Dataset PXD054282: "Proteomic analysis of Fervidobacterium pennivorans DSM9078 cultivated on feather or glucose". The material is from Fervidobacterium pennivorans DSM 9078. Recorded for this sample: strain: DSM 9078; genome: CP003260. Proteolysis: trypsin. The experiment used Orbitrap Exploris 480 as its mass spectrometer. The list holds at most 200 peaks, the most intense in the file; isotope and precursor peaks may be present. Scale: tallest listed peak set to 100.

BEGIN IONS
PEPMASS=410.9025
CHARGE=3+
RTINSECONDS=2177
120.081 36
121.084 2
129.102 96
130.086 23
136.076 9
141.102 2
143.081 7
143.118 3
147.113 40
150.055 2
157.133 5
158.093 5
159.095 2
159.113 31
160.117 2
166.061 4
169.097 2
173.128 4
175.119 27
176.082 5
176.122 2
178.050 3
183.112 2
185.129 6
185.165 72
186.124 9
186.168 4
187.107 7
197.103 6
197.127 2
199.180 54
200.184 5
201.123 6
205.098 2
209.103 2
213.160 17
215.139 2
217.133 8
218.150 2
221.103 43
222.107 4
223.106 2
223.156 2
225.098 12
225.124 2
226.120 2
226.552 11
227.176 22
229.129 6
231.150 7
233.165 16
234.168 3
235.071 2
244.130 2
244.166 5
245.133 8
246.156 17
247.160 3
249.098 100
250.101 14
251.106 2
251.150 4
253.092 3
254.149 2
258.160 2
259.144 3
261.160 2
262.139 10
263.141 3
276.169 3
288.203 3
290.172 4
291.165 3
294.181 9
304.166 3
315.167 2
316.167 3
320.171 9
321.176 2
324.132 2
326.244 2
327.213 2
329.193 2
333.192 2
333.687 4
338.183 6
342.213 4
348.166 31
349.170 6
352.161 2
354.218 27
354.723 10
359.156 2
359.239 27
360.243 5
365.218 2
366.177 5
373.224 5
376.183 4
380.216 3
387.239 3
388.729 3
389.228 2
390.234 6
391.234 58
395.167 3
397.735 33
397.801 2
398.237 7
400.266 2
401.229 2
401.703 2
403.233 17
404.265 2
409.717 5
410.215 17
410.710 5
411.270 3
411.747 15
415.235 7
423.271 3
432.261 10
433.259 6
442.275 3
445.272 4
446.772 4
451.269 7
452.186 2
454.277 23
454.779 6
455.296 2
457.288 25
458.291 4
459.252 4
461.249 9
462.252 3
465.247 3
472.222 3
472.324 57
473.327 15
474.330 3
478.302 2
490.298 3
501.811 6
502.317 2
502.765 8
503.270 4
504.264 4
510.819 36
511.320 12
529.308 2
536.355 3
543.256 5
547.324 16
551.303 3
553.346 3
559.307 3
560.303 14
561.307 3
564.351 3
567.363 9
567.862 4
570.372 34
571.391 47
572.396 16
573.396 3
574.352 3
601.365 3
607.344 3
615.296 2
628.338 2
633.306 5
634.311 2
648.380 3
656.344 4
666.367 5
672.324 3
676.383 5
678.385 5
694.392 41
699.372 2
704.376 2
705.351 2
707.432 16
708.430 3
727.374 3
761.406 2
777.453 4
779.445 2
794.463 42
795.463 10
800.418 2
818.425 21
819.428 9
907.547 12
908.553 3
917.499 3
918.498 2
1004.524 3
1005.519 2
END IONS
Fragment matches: 129.102 is y_1-H2O; 130.086 is y_1-NH3; 147.113 is y_1; 199.180 is a_2; 200.184 is a_2 iso1; 227.176 is b_2; 244.130 is y_2-H2O; 262.139 is y_2; 263.141 is y_2 iso1; 459.252 is y_8^2+; 502.765 is y_9^2+; 503.270 is y_9^2+ iso1; 504.264 is y_4; 559.307 is y_10^2+; 615.296 is y_5-H2O; 633.306 is y_5; 634.311 is y_5 iso1; 761.406 is y_6; 800.418 is y_7-H2O; 818.425 is y_7; 819.428 is y_7 iso1; 917.499 is y_8; 918.498 is y_8 iso1; 1004.524 is y_9; 1005.519 is y_9 iso1
Ranked matches:
- IISVGKELEDK - 0.90
Monoisotopic mass: 1229.6867 Da | Precursor mass error: -0.8 ppm | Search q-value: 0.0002 | Taxon: Fervidobacterium pennivorans | Residues whose order the peaks leave open: L8-E9
Probable co-eluting peptide: VILLSHLGRPK (3+, m/z 411.60): 213.160 is b_2; 244.166 is y_2; 326.244 is b_3; 400.266 is y_3; 457.288 is y_4; 570.372 is y_5; 707.432 is y_6; 794.463 is y_7; 907.547 is y_8